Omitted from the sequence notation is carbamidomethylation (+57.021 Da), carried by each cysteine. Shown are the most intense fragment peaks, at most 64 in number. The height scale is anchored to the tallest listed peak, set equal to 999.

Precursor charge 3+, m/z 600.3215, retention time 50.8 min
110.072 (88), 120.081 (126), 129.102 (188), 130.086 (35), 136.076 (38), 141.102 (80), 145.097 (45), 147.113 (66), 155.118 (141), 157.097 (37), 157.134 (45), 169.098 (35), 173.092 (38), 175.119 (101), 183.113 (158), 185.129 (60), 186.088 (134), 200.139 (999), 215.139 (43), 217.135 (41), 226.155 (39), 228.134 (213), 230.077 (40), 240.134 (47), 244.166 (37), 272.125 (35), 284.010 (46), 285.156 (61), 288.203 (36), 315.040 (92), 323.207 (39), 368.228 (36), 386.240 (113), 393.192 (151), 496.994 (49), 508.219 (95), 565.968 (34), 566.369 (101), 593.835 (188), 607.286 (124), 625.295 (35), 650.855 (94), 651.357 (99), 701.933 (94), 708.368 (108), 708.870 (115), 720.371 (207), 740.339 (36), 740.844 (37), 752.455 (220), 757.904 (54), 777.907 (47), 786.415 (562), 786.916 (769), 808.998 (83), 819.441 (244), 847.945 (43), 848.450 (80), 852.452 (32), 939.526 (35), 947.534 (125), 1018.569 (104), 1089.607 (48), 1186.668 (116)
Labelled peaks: 175.119 y1 +R; 393.192 y3 +MS; 508.219 y4 +D; 607.286 y5 +V; 720.371 y6 +L; 819.441 y7 +V; 947.534 y8 +K; 1018.569 y9 +A; 1089.607 y10 +A; 1186.668 y11 +P; 593.835 y11^2+; 650.855 y12^2+ +N; 708.368 y13^2+ +D; 757.904 y14^2+ +V; 786.415 y15^2+ +G; 228.134 b2 +NI; 285.156 b3 +G; 777.907 y15-NH3^2+; 200.139 a2; 129.102 int(GV-CO); 141.102 int(PA-CO); 157.097 int(GV); 169.098 int(PA); 230.077 int(DN); 240.134 int(PAA); 272.125 int(GVD); 368.228 int(PAAK); 651.357 y12^2+ M+1; 708.870 y13^2+ M+1; 786.916 y15^2+ M+1
Matches:
1) NIGVDNPAAKVLVDMSR (99%)
Modified residues: none; Chemical formula: C76H131N23O25S; Monoisotopic mass: 1797.9407 Da; Matched intensity: 69%; Observed mass: 1797.943 Da

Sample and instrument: In terms of species, the sample is from Homo sapiens. Protein digestion was performed with trypsin. The technique used to fragment the peptides was HCD.